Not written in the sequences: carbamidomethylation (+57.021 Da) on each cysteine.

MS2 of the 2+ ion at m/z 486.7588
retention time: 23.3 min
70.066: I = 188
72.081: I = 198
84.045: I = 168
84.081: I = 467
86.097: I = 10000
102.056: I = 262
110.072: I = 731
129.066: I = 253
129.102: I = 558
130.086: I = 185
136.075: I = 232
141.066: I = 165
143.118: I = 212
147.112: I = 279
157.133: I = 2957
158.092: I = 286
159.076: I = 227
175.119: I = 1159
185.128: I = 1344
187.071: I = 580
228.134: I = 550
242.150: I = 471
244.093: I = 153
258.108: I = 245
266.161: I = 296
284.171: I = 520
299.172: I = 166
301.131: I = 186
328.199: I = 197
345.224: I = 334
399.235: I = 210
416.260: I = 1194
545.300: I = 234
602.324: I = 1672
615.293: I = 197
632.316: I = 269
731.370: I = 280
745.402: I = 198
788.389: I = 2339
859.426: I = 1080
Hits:
1) LAGEGEAGLR: 99%
Modifications: none
Chemical formula: C40H69N13O15
Monoisotopic mass: 971.5036 Da
Mass error: -0.6 ppm
Share of listed intensity explained: 82%
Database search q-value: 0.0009
Order not fixed by the main ion series: G8-L9
Annotated peaks:
84.045,imm. E-H2O
86.097,imm. L/I
102.056,imm. E
129.066,int. AG
157.133,a2
158.092,y1-NH3
159.076,int. GE-CO
175.119,y1
185.128,b2
187.071,int. GE
242.150,b3
244.093,int. GEG
258.108,int. AGE
328.199,y3-NH3
345.224,y3
399.235,y4-NH3
416.260,y4
545.300,y5
602.324,y6
731.370,y7
788.389,y8
859.426,y9

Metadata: The analysed material came from Hyphomicrobium sp. MC8b. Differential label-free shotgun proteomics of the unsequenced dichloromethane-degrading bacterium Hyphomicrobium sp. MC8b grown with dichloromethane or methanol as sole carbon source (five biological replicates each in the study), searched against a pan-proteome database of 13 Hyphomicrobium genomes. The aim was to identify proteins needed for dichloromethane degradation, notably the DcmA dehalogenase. Experimental condition: strain: MC8b; material: cells; medium: mineral minimal medium; time: exponential phase; genome: PRJEB40967. Peptides were generated by digestion with trypsin. For these measurements the instrument was Q Exactive HF.